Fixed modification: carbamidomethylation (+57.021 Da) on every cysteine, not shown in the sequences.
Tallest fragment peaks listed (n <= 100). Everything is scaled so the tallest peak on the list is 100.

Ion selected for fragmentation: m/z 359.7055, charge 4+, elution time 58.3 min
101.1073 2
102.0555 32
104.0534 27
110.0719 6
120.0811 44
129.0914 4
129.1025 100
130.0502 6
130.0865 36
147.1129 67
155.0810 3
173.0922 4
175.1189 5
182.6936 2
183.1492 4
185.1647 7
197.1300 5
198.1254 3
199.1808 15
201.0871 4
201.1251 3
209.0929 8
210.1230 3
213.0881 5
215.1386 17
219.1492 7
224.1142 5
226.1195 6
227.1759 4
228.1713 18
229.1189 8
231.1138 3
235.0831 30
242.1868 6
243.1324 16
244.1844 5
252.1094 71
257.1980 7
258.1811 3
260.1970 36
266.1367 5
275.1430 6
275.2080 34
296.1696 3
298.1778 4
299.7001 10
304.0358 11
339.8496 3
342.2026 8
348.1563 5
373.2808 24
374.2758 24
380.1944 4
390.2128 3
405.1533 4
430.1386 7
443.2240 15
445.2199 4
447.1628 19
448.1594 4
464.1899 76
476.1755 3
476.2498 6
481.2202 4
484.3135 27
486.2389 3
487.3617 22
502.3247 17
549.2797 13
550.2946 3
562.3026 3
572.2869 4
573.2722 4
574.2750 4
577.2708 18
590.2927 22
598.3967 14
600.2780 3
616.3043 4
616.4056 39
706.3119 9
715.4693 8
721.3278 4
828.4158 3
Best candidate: MNKAEFVELVKK
Confidence in the match: 99%
Competing matches: none close
Modifications: none
Calculated monoisotopic mass: 1434.7905 Da
Share of listed intensity explained: 46%
Protein: DNA-binding protein HU (hup, A0AAI8QHU3)
Location: 1-12
Species: Helicobacter cinaedi
Precursor neutral mass: 1434.793 Da
Peaks accounted for: 147.1129 (y1), 275.2080 (y2), 374.2758 (y3), 487.3617 (y4), 244.1844 (y4 2+), 616.4056 (y5), 715.4693 (y6), 445.2199 (b4), 574.2750 (b5), 721.3278 (b6), 129.1025 (y1-H2O), 130.0865 (y1-NH3), 257.1980 (y2-H2O), 258.1811 (y2-NH3), 598.3967 (y5-H2O), 299.7001 (y5-H2O 2+), 572.2869 (b10-H2O 2+), 342.2026 (int(VEL)), 348.1563 (int(AEF)), 443.2240 (int(NKAE)), 476.2498 (int(KAEF)), 101.1073 (imm K), 102.0555 (imm E), 104.0534 (imm M), 120.0811 (imm F)
Likely co-fragmented peptide: NHPDIELLK, charge 3, m/z 360.20; its peaks: 252.1094 (b2), 260.1970 (y2), 373.2808 (y3), 464.1899 (b4), 502.3247 (y4), 577.2708 (b5), 706.3119 (b6)

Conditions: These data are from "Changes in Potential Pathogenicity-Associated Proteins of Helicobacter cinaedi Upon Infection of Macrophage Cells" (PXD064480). The analysed material came from Helicobacter cinaedi CCUG 18818 = ATCC BAA-847. Sample details: strain: ATCC BAA-847. Digestion: trypsin. Instrument of acquisition: Q Exactive HF.